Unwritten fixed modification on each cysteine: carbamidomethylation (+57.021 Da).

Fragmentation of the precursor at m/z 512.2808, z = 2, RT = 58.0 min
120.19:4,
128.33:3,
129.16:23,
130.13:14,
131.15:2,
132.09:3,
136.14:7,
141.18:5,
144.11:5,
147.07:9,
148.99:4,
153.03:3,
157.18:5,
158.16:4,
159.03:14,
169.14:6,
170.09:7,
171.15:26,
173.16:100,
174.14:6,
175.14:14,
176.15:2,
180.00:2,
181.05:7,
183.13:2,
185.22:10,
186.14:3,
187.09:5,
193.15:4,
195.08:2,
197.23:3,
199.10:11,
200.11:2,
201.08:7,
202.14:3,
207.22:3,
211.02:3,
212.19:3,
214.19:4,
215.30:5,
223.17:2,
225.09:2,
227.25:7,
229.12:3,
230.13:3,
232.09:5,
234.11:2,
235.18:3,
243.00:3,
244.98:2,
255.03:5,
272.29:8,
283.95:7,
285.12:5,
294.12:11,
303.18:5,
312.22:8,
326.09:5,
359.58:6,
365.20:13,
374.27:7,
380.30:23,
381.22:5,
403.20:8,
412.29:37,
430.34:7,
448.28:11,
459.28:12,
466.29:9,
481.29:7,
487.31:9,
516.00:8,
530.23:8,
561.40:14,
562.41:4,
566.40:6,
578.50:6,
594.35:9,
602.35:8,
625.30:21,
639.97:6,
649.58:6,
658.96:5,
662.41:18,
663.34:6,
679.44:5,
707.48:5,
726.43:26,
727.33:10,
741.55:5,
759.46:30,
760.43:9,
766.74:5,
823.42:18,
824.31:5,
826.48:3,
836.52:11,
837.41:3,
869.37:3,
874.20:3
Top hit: SIPTLM[Oxidation]AFK
Reliability: 99%
Close rivals: none found
Monoisotopic mass: 1022.5471 Da | Error: -0.0 ppm | Explained intensity: 33% | Bonds covered: 6 of 8 | Protein match: Thioredoxin (trx, A0QX15) | Location: 71-79 | Taxon: Mycolicibacterium smegmatis | Measured neutral mass: 1022.547 Da | Order taken from the database: S1-I2, L5-M6
Marked peaks: a2 173.16; y7 2+ 412.29; y6 726.43; y1-H2O 129.16; y5 625.30; y7 823.42; y3 365.20; y2 294.12; y6 isotope 727.33; y1 147.07; b2 201.08; y7 isotope 824.31; b2-H2O 183.13

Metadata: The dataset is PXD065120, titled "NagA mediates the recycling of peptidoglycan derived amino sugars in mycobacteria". Organism: Mycolicibacterium smegmatis. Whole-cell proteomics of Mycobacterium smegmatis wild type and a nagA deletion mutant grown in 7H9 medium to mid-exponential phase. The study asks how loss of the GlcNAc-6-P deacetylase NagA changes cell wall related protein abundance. Recorded for this sample: material: whole cells; medium: Middlebrook 7H9; time: mid-exponential phase (OD600 0.8); genotype: nagA deletion mutant. Enzyme: trypsin. Source instrument: Orbitrap Fusion. Fragment tolerance: 0.5 m/z.